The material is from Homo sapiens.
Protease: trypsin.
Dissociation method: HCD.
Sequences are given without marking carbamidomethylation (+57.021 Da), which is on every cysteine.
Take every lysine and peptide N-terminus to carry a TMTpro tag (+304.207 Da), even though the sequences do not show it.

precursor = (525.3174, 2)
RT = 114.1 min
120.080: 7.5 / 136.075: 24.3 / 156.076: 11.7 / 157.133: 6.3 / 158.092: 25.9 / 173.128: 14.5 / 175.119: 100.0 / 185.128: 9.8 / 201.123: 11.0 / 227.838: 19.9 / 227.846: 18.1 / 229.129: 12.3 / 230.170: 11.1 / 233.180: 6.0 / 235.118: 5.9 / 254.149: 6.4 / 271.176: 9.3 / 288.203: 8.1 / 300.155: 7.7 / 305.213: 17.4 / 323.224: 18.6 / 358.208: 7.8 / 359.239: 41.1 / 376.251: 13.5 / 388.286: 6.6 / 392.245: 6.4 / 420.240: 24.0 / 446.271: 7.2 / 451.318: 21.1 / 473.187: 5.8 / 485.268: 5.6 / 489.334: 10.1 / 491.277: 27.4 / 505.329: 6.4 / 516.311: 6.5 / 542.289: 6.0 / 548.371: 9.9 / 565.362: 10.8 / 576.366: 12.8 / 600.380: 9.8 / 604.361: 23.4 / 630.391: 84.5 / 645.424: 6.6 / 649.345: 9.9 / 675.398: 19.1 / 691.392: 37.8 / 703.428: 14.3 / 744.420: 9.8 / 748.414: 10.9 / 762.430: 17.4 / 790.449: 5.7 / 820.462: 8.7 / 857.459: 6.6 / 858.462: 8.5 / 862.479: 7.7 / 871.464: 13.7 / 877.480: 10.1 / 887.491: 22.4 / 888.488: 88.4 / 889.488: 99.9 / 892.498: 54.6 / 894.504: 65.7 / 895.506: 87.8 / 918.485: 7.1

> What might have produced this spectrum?
  DAIASLR 99%

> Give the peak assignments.
y1-NH3 = 158.092, y1 = 175.119, y2-NH3 = 271.176, y2 = 288.203, whole tag = 305.213, y3-NH3 = 358.208, a1 = 392.245, b1 = 420.240, y4 = 446.271, b2 = 491.277, parent-H2O²⁺ = 516.311, a3 = 576.366, b3 = 604.361, y6 = 630.391, b4 = 675.398, b5-H2O = 744.420, b5 = 762.430

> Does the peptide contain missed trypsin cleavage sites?
There are none.

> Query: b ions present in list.
b1, b2, b3, b4 and b5.